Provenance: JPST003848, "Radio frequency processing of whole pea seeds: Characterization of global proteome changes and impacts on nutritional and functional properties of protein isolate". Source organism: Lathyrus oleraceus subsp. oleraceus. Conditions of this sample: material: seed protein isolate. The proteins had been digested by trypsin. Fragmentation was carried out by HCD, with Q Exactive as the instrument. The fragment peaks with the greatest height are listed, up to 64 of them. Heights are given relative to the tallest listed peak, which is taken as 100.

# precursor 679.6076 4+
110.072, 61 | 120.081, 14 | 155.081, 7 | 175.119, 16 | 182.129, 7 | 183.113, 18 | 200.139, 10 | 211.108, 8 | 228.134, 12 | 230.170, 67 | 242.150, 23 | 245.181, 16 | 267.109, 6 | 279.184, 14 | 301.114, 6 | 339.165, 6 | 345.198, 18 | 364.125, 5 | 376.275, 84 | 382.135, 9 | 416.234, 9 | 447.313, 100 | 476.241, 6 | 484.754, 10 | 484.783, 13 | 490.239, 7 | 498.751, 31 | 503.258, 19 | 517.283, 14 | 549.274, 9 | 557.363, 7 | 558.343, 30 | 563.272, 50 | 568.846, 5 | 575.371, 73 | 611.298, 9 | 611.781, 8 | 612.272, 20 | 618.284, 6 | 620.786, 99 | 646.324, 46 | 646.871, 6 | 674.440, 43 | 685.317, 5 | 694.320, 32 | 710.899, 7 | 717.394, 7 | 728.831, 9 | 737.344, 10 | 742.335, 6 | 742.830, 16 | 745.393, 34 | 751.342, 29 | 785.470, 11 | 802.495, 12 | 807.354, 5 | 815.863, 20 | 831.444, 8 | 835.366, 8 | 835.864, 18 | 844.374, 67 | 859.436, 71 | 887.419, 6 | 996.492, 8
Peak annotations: 447.31 (y2), 620.79 (b9(2+)), 376.28 (y1), 575.37 (y3), 859.44 (b6), 230.17 (intact tag), 844.37 (b13(2+)), 110.07 (immonium H), 563.27 (b8(2+)), 646.32 (b4), 674.44 (y4), 745.39 (b5), 694.32 (b10(2+)), 498.75 (b7(2+)), 558.34 (y3-17), 751.34 (b11(2+)), 242.15 (int(IQ)), 612.27 (b9-17(2+)), 815.86 (b12(2+)), 835.86 (b13-17(2+)), 345.20 (b1), 742.83 (b11-17(2+)), 517.28 (b3), 120.08 (immonium F), 228.13 (int(QV)), 802.50 (y5), 785.47 (y5-17), 200.14 (int(QV-28)), 416.23 (b2), 382.14 (int(HED)), 996.49 (b7), 611.78 (b9-18(2+)), 835.37 (b13-18(2+)), 831.44 (a6), 557.36 (y3-18), 717.39 (a5), 490.24 (b7-17(2+)), 301.11 (int(NEG)), 742.34 (b11-18(2+)), 267.11 (int(HE)), 807.35 (b12-17(2+)), 364.13 (int(HED-18)), 685.32 (b10-18(2+))
Proposed sequence: [TMT6plex]-DATEVNHEDFNEGIIQVQAK[TMT6plex]
Probability: 99%
Chemical formula: C112[13C]8H189N29[15N]2O40
Precursor mass error: +3.5 ppm
Share of listed intensity explained: 85%
Taxon: Pisum sativum
Stretches of unproven order: none